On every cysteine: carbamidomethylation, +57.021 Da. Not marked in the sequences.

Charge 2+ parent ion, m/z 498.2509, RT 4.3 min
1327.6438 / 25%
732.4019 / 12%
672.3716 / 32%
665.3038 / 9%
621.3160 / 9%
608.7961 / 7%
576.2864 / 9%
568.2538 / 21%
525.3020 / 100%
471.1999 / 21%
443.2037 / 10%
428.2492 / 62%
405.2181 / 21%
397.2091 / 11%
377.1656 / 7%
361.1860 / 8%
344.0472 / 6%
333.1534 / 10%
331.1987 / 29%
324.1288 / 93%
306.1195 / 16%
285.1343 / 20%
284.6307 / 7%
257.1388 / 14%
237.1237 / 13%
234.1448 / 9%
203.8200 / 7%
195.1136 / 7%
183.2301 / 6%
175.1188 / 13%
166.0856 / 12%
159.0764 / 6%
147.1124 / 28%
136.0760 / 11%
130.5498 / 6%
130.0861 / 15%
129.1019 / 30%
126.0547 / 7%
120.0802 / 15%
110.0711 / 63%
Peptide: DAHFPPPSK (99%)
Mods: none | Molecular formula: C46H66N12O13 | Matched intensity: 79% | Backbone bonds with an ion: 7 of 8 | Observed mass: 994.487 Da | Residues the ladder does not order: D1-A2
Interpreted peaks: 147.1124 -> y1 +K; 234.1448 -> y2 +S; 331.1987 -> y3 +P; 428.2492 -> y4 +P; 525.3020 -> y5 +P; 672.3716 -> y6 +F; 405.2181 -> y7^2 +H; 324.1288 -> b3 +DAH; 471.1999 -> b4 +F; 568.2538 -> b5 +P; 284.6307 -> b5^2; 665.3038 -> b6 +P; 333.1534 -> b6^2; 129.1019 -> y1-H2O; 130.0861 -> y1-NH3; 306.1195 -> b3-H2O; 159.0764 -> a2; 443.2037 -> a4; 195.1136 -> int(PP); 257.1388 -> int(HF-CO); 285.1343 -> int(HF); 110.0711 -> imm(H); 120.0802 -> imm(F)

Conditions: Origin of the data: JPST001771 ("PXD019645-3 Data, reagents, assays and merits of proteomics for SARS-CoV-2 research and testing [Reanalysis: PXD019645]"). Sample details: material: cells. Enzyme used for proteolysis: trypsin. Which instrument? Orbitrap Fusion Lumos.